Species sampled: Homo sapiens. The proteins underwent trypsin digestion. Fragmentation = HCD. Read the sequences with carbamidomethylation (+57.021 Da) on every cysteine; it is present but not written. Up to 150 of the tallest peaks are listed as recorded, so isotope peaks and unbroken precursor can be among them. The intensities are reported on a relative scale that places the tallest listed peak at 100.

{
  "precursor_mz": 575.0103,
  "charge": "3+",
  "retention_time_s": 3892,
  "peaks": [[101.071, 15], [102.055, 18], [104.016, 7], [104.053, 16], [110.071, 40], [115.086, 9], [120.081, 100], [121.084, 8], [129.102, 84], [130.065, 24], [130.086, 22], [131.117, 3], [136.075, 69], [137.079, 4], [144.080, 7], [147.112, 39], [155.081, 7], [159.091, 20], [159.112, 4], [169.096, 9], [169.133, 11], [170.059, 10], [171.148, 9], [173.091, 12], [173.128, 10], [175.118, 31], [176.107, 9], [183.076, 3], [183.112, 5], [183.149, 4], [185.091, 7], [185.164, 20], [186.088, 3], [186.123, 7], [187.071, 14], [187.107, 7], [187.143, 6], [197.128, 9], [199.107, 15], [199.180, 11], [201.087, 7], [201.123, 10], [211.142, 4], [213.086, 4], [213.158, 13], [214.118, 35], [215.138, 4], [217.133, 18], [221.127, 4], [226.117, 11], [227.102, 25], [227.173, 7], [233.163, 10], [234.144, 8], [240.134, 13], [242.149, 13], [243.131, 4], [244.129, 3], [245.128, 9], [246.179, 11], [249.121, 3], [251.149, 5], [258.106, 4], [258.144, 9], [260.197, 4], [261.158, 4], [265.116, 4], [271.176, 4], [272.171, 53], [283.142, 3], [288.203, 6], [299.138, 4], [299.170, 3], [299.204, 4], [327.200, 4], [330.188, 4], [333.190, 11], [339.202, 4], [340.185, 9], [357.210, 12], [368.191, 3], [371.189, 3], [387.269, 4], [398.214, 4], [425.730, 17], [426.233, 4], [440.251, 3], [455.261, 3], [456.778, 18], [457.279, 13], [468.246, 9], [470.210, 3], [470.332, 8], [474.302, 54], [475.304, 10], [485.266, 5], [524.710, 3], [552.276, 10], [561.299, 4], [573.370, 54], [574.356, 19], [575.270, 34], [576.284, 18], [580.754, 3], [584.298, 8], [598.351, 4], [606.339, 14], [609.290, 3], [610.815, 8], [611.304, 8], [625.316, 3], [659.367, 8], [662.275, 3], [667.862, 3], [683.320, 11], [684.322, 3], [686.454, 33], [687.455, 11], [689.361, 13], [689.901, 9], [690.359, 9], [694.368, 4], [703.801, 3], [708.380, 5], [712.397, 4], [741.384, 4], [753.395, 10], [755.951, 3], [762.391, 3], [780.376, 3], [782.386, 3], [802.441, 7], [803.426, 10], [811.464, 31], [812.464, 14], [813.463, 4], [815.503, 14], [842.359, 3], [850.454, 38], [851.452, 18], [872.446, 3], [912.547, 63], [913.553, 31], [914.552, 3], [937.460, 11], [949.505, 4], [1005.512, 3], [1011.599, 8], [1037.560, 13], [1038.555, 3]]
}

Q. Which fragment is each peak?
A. 175.118 [y1 +R], 288.203 [y2 +L], 387.269 [y3 +V], 474.302 [y4 +S], 573.370 [y5 +V], 686.454 [y6 +I], 815.503 [y7 +E], 912.547 [y8 +P], 456.778 [y8²⁺], 214.118 [b3 +GGV], 327.200 [b4 +L], 455.261 [b5 +Q], 584.298 [b6 +E], 712.397 [b7 +K], 811.464 [b8 +V], 1037.560 [b10 +PE], 271.176 [y2-NH3], 689.901 [y12-H2O²⁺], 186.123 [a3], 299.204 [a4], 339.202 [internal EKV-H2O], 340.185 [internal PEI], 357.210 [internal EKV], 371.189 [internal LQE], 485.266 [internal QEKV], 101.071 [immonium Q], 102.055 [immonium E], 457.279 [y8²⁺ isotope], 475.304 [y4 isotope], 687.455 [y6 isotope], 812.464 [b8 isotope], 813.463 [b8 2nd isotope], 913.553 [y8 isotope], 914.552 [y8 2nd isotope], 1038.555 [b10 isotope]

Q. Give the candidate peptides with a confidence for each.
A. GGVLQEKVPEIVSVLR
Chance of being right: 99%

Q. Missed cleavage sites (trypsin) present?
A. Yes, 1: after K7.